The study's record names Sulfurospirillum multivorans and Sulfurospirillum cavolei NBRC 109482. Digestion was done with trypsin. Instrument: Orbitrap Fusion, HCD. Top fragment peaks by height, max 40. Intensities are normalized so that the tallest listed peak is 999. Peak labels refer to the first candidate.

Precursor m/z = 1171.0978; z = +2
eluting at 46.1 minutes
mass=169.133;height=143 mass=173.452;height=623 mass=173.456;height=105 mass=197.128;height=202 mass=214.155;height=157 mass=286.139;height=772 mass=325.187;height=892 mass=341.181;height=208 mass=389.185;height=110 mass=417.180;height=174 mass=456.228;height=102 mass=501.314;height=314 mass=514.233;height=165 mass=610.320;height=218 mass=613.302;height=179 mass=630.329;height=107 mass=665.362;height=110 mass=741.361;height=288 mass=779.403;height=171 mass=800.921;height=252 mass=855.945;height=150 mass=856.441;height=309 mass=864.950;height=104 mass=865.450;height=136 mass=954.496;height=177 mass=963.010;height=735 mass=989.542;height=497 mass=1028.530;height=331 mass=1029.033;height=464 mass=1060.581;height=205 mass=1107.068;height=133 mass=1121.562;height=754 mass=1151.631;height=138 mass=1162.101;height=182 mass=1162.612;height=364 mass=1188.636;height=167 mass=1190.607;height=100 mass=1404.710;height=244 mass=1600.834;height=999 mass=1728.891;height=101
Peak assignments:
- 169.133: internal PV-CO
- 197.128: internal PV
- 286.139: b3
- 325.187: internal PVQ
- 389.185: a4
- 417.180: b4
- 456.228: internal MPVQ
- 501.314: y4
- 514.233: b5
- 613.302: b6
- 741.361: b7
- 779.403: y6
- 800.921: y14 2+
- 855.945: y15-H2O 2+
- 856.441: y15-NH3 2+
- 864.950: y15 2+
- 865.450: y15 2+ iso1
- 954.496: y17-NH3 2+
- 963.010: y17 2+
- 989.542: y8
- 1028.530: y18 2+
- 1029.033: y18 2+ iso1
- 1060.581: y9
- 1121.562: y20 2+
- 1162.101: parent-H2O 2+
- 1162.612: parent-H2O 2+ iso1
- 1188.636: y10
- 1404.710: y12
- 1600.834: y14
- 1728.891: y15
Suggested sequence: VADMPVQPVSEQAPIYDRPTK
Assignment confidence: firm
Close rivals: none in contention
Mods: none
Formula: C103H165N27O33S
Explained intensity: 84%
Bond coverage: 12 of 20
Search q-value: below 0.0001
Taxon: Sulfurospirillum multivorans